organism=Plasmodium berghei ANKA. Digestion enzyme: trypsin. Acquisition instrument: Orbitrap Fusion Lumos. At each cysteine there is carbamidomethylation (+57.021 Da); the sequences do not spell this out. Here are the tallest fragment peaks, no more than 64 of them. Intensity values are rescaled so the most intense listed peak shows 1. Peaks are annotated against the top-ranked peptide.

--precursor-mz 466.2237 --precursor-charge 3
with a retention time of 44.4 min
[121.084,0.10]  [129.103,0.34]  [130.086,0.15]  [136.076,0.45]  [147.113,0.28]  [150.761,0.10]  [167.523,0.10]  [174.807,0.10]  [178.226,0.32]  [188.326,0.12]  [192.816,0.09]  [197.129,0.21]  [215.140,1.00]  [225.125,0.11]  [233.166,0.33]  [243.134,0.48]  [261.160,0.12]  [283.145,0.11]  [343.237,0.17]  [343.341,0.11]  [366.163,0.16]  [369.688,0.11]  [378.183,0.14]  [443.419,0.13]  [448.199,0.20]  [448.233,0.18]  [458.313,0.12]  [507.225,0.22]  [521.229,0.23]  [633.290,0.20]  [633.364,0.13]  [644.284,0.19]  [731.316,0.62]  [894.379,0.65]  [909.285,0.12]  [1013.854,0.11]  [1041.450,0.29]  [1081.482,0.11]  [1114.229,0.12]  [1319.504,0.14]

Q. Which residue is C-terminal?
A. Lysine, symbol K.

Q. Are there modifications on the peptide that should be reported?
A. No, none to report.

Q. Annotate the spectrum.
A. {"147.113": "y1 +K", "378.183": "y3 +CA", "507.225": "y4 +E", "644.284": "y5 +H", "731.316": "y6 +S", "366.163": "y6 2+", "894.379": "y7 +Y", "1041.450": "y8 +F", "521.229": "y8 2+", "243.134": "b2 +IE", "129.103": "y1-H2O", "130.086": "y1-NH3", "633.290": "y10-H2O 2+", "225.125": "b2-H2O", "215.140": "a2", "233.166": "internal IF-CO", "261.160": "internal IF", "136.076": "immonium Y"}

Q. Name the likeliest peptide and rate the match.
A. IEIFYSHECAK
Confidence: 99%

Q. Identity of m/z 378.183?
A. Peak m/z 378.183 -> y3: the last 3 residues (CAK), charge 1+.